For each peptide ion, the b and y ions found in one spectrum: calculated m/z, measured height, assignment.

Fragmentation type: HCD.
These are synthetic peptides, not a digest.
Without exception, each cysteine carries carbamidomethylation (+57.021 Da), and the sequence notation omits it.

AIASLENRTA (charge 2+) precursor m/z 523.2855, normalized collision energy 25
185.128 (100) = b2
191.103 (9) = y2
256.166 (33) = b3
343.198 (14) = b4
347.204 (3) = y3
352.190 (7) = y6 2+
431.225 (6) = y8 2+
461.247 (18) = y4
590.289 (42) = y5
703.373 (14) = y6
790.405 (31) = y7
861.442 (50) = y8

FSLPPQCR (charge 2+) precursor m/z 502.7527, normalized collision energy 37
175.119 (16) = y1
235.108 (15) = b2
280.634 (20) = y4 2+
329.160 (57) = y5 2+
335.150 (2) = y2
463.208 (7) = y3
560.261 (70) = y4
657.314 (100) = y5
770.398 (10) = y6
857.430 (9) = y7

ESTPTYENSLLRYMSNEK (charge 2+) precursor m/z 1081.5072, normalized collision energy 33
147.113 (6) = y1
276.155 (5) = y2
390.198 (14) = y3
477.230 (26) = y4
608.271 (6) = y5
771.334 (5) = y6
823.896 (5) = y13 2+
874.420 (4) = y14 2+
922.946 (100) = y15 2+
927.435 (12) = y7
973.470 (12) = y16 2+
1008.454 (5) = b17 2+
1016.986 (5) = y17 2+
1040.519 (12) = y8
1153.603 (4) = y9
1240.635 (15) = y10
1354.678 (21) = y11
1483.721 (5) = y12
1646.784 (4) = y13

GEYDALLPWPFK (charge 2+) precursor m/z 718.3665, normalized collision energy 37
147.113 (12) = y1
187.071 (20) = b2
294.181 (12) = y2
350.135 (16) = b3
391.234 (100) = y3
465.162 (3) = b4
536.199 (4) = b5
577.313 (11) = y4
649.283 (2) = b6
674.366 (35) = y5
787.450 (13) = y6
900.534 (4) = y7
971.571 (6) = y8
1086.598 (5) = y9
1249.662 (1) = y10

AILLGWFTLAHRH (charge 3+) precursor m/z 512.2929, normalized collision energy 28
156.077 (4) = y1
185.128 (27) = b2
298.213 (16) = b3
312.178 (3) = y2
411.297 (1) = b4
441.241 (3) = y7 2+
449.237 (5) = y3
520.274 (6) = y4
534.280 (6) = y8 2+
562.791 (58) = y9 2+
619.333 (53) = y10 2+
633.358 (3) = y5
675.875 (100) = y11 2+
732.417 (4) = y12 2+
734.406 (6) = y6
881.474 (8) = y7
1124.575 (3) = y9

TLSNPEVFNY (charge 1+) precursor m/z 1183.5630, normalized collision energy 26
215.139 (5) = b2
296.124 (2) = y2
416.214 (12) = b4
443.193 (4) = y3
513.267 (4) = b5
542.261 (7) = y4
642.309 (27) = b6
741.378 (51) = b7
768.356 (100) = y6
882.399 (9) = y7
888.446 (21) = b8
969.431 (4) = y8
1002.489 (12) = b9

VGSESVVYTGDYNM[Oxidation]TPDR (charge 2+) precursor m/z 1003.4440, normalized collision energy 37
157.097 (23) = b2
175.119 (100) = y1
244.129 (35) = b3
373.172 (30) = b4
387.199 (77) = y3
460.204 (33) = b5
488.246 (35) = y4
559.272 (23) = b6
749.325 (7) = y6
912.388 (52) = y7
1027.415 (8) = y8
1084.436 (45) = y9
1185.484 (43) = y10
1348.547 (60) = y11
1447.616 (37) = y12

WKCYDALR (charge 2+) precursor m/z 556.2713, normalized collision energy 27
175.119 (4) = y1
315.182 (12) = b2
359.240 (9) = y3
463.232 (25) = y7 2+
474.267 (5) = y4
475.212 (8) = b3
637.330 (17) = y5
753.302 (3) = b5
797.361 (100) = y6
925.456 (8) = y7

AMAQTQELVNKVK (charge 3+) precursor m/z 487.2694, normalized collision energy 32
147.113 (26) = y1
203.085 (50) = b2
246.181 (18) = y2
274.122 (5) = b3
294.197 (2) = y5 2+
350.739 (4) = y6 2+
374.276 (13) = y3
402.181 (3) = b4
415.261 (2) = y7 2+
479.290 (4) = y8 2+
488.319 (44) = y4
529.814 (43) = y9 2+
587.388 (49) = y5
593.843 (19) = y10 2+
629.362 (100) = y11 2+
694.882 (19) = y12 2+
700.472 (40) = y6
760.329 (4) = b7
829.514 (52) = y7
957.573 (31) = y8
1058.620 (77) = y9

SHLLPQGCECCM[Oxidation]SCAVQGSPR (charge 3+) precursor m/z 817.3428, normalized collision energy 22
225.098 (4) = b2
272.172 (29) = y2
338.182 (20) = b3
359.204 (5) = y3
416.225 (44) = y4
451.266 (47) = b4
544.284 (49) = y5
554.747 (4) = y10 2+
591.755 (3) = b10 2+
634.763 (13) = y11 2+
643.352 (18) = y6
676.378 (12) = b6
714.389 (18) = y7
714.778 (12) = y12 2+
745.288 (19) = b12 2+
788.804 (13) = b13 2+
859.315 (10) = y14 2+
868.820 (19) = b14 2+
874.420 (22) = y8
887.825 (9) = y15 2+
893.430 (4) = b8
904.338 (39) = b15 2+
953.872 (44) = b16 2+
961.452 (24) = y9
1000.381 (100) = y17 2+
1017.902 (33) = b17 2+
1022.472 (13) = b9
1046.412 (13) = b18 2+
1056.923 (6) = y18 2+
1089.928 (16) = b19 2+
1108.487 (4) = y10
1182.503 (5) = b10

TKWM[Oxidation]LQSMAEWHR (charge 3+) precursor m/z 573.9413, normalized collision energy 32
175.119 (46) = y1
230.150 (22) = b2
249.632 (6) = y3 2+
312.178 (23) = y2
338.678 (6) = b5 2+
349.672 (8) = y5 2+
416.229 (7) = b3
446.223 (11) = b7 2+
458.708 (7) = y7 2+
498.257 (48) = y3
563.265 (12) = b4
579.280 (6) = y9 2+
627.300 (50) = y4
652.797 (6) = y10 2+
676.349 (11) = b5
698.337 (100) = y5
745.837 (13) = y11 2+
804.407 (6) = b6
829.377 (23) = y6
891.439 (14) = b7
916.409 (65) = y7
1044.468 (12) = y8
1157.552 (11) = y9